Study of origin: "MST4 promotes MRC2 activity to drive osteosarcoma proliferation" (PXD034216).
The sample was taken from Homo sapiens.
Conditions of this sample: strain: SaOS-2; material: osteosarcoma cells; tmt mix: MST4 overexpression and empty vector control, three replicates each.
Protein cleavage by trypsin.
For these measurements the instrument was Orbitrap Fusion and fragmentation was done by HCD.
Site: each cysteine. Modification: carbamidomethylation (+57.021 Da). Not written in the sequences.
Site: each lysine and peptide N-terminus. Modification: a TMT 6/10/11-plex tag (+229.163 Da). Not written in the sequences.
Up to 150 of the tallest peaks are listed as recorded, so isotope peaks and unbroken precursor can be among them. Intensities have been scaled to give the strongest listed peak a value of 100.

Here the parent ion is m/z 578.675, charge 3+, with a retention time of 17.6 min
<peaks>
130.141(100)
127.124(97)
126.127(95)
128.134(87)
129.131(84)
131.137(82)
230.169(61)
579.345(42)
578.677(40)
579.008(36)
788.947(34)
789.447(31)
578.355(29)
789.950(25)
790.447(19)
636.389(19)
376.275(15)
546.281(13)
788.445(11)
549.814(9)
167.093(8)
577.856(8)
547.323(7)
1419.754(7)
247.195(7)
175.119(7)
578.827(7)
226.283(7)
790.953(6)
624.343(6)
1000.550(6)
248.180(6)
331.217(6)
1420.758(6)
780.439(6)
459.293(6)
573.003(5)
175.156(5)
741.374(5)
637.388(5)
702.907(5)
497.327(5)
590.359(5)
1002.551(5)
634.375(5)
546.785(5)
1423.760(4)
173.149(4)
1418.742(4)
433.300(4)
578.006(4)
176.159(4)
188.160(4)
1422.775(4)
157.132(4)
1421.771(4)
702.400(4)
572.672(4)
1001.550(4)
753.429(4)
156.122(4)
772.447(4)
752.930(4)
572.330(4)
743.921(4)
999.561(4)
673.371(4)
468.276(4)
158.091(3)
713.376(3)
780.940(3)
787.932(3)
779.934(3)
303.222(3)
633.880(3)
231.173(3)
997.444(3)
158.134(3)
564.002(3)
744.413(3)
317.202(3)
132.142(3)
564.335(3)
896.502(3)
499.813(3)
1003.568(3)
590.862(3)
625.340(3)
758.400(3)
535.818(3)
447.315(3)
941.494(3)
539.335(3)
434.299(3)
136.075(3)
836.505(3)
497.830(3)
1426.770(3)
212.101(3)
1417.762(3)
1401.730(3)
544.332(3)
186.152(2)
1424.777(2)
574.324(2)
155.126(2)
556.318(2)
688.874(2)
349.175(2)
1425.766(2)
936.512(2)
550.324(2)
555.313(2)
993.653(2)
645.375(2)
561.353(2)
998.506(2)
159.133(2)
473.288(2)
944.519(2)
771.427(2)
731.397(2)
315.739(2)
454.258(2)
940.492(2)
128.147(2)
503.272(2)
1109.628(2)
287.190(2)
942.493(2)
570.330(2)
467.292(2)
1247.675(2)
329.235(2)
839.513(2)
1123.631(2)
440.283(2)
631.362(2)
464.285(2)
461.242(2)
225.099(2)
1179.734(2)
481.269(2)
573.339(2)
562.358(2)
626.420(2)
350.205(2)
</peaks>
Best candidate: THSGEKPYK
Confidence in the match: probable, 95%
Modified residues: only the fixed ones
Chemical formula: C70[13C]12H131N16[15N]3O21
Theoretical neutral mass: 1733.0081 Da
Explained intensity: 62%
Backbone bonds with an ion: 7 of 8
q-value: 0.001
Order taken from the database: G4-E5
Matched peaks: 126.127 [reporter], 127.124 [reporter], 128.134 [reporter], 129.131 [reporter], 130.141 [reporter], 131.137 [reporter], 132.142 [reporter M+1], 136.075 [imm Y], 230.169 [intact tag], 231.173 [intact tag M+1], 303.222 [a1], 331.217 [b1], 376.275 [y1], 440.283 [a2], 468.276 [b2], 497.327 [y4^2], 497.830 [y4^2 M+1], 539.335 [y2], 549.814 [b6^2], 555.313 [b3], 572.672 [precursor-H2O^3], 573.003 [precursor-NH3^3], 573.339 [precursor-NH3^3 M+1], 578.677 [precursor^3], 579.008 [precursor^3 M+1], 579.345 [precursor^3 M+2], 590.359 [y6^2], 590.862 [y6^2 M+1], 633.880 [y7^2], 636.389 [y3], 637.388 [y3 M+1], 702.400 [y8^2], 702.907 [y8^2 M+1], 713.376 [a5], 741.374 [b5], 993.653 [y4]